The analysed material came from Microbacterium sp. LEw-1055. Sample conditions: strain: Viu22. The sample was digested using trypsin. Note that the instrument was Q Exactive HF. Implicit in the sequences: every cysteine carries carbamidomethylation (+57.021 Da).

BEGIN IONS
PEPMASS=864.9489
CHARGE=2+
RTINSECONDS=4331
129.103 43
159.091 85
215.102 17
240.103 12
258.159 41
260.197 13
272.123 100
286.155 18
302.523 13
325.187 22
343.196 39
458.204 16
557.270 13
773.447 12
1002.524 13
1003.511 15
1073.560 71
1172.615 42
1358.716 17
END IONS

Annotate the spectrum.
b3 272.123, Imm-W 159.091, y11 1073.560, y1-H2O 129.103, y12 1172.615, int. VW-CO 258.159, int. VW 286.155, b2 215.102, y13 1358.716, int. DGVW 458.204, b5 557.270, y2 260.197, y10 1002.524, y8 773.447

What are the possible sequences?
VDGVWVANDTNAAGVIK [99%]

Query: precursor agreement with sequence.
The calculated m/z equals 864.9494; accordingly, the error equals -0.6 ppm.